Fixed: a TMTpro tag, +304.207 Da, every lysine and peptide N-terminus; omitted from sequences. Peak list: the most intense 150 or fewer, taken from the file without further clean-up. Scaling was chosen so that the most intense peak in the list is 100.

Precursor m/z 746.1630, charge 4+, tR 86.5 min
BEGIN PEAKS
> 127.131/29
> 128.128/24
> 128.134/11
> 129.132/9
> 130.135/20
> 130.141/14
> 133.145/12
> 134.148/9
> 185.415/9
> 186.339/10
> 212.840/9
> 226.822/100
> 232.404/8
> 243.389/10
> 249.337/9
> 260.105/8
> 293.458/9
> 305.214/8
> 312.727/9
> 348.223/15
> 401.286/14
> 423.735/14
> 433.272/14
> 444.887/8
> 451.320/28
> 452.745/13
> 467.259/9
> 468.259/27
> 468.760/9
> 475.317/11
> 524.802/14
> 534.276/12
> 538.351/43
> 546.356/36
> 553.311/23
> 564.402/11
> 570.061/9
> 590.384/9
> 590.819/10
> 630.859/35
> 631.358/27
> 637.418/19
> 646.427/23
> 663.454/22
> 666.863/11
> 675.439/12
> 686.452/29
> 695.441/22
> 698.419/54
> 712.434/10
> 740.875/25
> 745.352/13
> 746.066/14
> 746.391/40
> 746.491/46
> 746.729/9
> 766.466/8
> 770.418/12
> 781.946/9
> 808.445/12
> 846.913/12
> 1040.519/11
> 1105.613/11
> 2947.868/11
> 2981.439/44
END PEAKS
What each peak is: y(1) +K at 451.320, y(2) +S at 538.351, y(3) +V at 637.418, y(4) +E at 766.466, y(9)++ at 630.859, b(2) +AV at 475.317, b(9) at 1105.613, y(7)-H2O++ at 524.802, y(12)-NH3++ at 808.445, intact tag at 305.214, tag reporter at 127.131, tag reporter at 128.128, tag reporter at 128.134, tag reporter at 129.132, tag reporter at 130.135, tag reporter at 130.141, tag reporter at 133.145, tag reporter at 134.148, y(9)++ isotope at 631.358
Rank 1: AVSTSNALGLMQMIPPTAQEVSK (confidence 0.90)
Formula: C117[13C]14H223N29[15N]4O40S2
Precursor error: +0.2 ppm
Backbone bonds with an ion: 7 of 22
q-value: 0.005
Source protein: Putative soluble lytic transglycosylase (mltE, Q6MNV6)
Residues: 596-618
Measured neutral mass: 2980.623 Da
Order taken from the database: A1-V2, S3-G9, L10-I14, P15-Q19

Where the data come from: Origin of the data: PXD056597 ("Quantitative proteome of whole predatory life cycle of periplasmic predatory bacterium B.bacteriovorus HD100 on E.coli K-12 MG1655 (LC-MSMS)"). Organism(s): Bdellovibrio bacteriovorus HD100. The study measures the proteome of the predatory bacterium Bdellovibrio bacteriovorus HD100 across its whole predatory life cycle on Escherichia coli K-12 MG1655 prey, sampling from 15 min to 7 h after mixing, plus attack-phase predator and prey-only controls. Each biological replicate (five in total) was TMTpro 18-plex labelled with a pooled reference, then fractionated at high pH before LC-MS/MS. Recorded for this sample: strain: HD100 and K-12 MG1655; material: cell pellet; genotype: wild type; medium: Ca/HEPES buffer. The proteins underwent trypsin digestion. The experiment used Orbitrap Fusion Lumos as its mass spectrometer.